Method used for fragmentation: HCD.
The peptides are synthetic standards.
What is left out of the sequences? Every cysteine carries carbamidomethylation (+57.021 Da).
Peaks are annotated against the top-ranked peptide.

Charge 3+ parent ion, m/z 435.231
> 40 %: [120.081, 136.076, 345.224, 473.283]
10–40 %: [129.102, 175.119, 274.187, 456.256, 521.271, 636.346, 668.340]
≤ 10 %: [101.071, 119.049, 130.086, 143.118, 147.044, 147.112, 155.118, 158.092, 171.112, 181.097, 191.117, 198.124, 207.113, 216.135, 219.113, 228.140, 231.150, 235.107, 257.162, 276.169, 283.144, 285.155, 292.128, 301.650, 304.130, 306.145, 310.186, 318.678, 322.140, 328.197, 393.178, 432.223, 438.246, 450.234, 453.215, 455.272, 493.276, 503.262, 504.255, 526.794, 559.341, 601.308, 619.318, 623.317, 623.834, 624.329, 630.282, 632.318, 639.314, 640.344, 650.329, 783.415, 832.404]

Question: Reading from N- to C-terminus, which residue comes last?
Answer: Arginine [R].

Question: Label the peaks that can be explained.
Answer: 175.119 is y1 | 274.187 is y2 | 345.224 is y3 | 473.283 is y4 | 636.346 is y5 | 318.678 is y5²⁺ | 783.415 is y6 | 216.135 is b2 | 450.234 is b4 | 521.271 is b5 | 668.340 is b6 | 158.092 is y1-NH3 | 257.162 is y2-NH3 | 328.197 is y3-NH3 | 455.272 is y4-H2O | 456.256 is y4-NH3 | 619.318 is y5-NH3 | 198.124 is b2-H2O | 285.155 is b3-H2O | 432.223 is b4-H2O | 503.262 is b5-H2O | 650.329 is b6-H2O | 493.276 is a5 | 640.344 is a6 | 143.118 is int(AV-CO) | 171.112 is int(AV) | 191.117 is int(FA-CO) | 207.113 is int(SF-CO) | 219.113 is int(FA) | 235.107 is int(SF) | 292.128 is int(YQ) | 304.130 is int(SSF-H2O) | 306.145 is int(SFA) | 322.140 is int(SSF) | 393.178 is int(SSFA) | 453.215 is int(SFAF) | 101.071 is imm(Q) | 120.081 is imm(F) | 136.076 is imm(Y)

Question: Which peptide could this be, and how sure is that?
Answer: KSSFAFYQAVR [confident]

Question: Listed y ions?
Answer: y1, y2, y3, y4, y5 and y6.

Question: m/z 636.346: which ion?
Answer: m/z 636.346 is identified as y5, representing the last 5 residues (YQAVR), charge 1+.

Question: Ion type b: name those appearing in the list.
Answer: b2, b4, b5 and b6.